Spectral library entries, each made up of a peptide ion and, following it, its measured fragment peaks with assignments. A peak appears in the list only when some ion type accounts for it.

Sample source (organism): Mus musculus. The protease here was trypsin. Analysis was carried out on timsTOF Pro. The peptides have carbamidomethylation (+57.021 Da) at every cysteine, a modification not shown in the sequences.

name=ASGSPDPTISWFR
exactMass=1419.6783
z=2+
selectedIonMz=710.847
mass,I,annotation
1118.568,100,y_9
906.484,71,y_7
1420.689,36,p
595.299,18,y_4
1205.600,16,y_10
1021.512,14,y_8
809.431,10,y_6
1244.617,9,y_11-H2O
708.385,9,y_5
515.210,8,b_6
1262.627,6,y_11
508.264,6,y_3
303.131,4,b_4
285.119,3,b_4-H2O
695.300,3,b_8-H2O
826.390,3,b_9
551.278,2,y_9-NH3²⁺
889.465,2,y_7-NH3
1100.572,2,y_9-H2O
322.186,2,y_2
357.140,2,int GSPD
445.225,2,y_7-NH3²⁺
808.379,1,b_9-H2O
213.089,1,int PD
Match confidence: 99%

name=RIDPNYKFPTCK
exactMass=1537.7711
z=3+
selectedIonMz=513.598
mass,I,annotation
505.247,100,y_4
652.312,73,y_5
596.316,69,b_5
385.219,65,b_3
731.379,64,a_6
1154.576,54,y_9
509.268,24,b_8-NH3²⁺
569.274,23,y_9-NH3²⁺
780.404,22,y_6
742.352,20,b_6-NH3
487.235,18,y_4-H2O
634.310,14,y_5-H2O
1034.532,10,b_8
759.378,8,b_6
307.138,6,y_2
1057.518,6,y_8
Match confidence: 99%

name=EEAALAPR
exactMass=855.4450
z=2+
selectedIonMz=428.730
mass,I,annotation
598.367,100,y_6
527.334,61,y_5
456.292,45,y_4
343.209,30,y_3
272.170,14,y_2
496.243,8,b_5-H2O
383.155,4,b_4-H2O
326.179,4,y_3-NH3
231.099,4,a_2
241.082,3,b_2-H2O
330.125,3,b_3
282.183,3,int LAP
438.281,3,y_4-H2O
Match confidence: 99%